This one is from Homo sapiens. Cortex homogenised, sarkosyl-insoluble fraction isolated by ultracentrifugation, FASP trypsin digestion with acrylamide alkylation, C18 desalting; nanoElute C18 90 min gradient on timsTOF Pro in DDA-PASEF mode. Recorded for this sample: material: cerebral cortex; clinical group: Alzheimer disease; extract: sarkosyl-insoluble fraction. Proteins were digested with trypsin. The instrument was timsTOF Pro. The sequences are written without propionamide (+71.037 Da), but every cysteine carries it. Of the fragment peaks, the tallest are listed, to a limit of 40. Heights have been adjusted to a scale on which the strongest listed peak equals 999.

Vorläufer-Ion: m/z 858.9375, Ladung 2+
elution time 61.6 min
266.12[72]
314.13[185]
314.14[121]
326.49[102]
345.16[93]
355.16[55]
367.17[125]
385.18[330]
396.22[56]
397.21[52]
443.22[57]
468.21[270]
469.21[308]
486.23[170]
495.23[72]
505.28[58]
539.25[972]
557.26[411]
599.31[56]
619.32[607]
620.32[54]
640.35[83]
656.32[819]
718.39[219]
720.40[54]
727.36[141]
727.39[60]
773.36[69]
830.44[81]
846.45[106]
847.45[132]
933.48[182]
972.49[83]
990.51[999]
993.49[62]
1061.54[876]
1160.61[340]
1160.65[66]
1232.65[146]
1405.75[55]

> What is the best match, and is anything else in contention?
  (ac)-AAEATAVAGSGAVGGCLAK, 99%

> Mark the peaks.
b3 = 314.13; int(GCL) = 345.16; b4 = 385.18; b5-H2O = 468.21; b5 = 486.23; y4 = 505.28; b6-H2O = 539.25; b6 = 557.26; y6 = 619.32; b7 = 656.32; y7 = 718.39; b8 = 727.36; y9 = 846.45; y10 = 933.48; y11-H2O = 972.49; y11 = 990.51; y12 = 1061.54; y13 = 1160.61

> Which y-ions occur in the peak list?
y4, y6, y7, y9, y10, y11, y12 and y13.

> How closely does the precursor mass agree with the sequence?
Referenced to the computed m/z of 858.9329, the error is +5.4 ppm.

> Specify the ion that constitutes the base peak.
The peak at m/z 990.51 belongs to y11, i.e. the last 11 residues (GSGAVGGCLAK), charge 1+.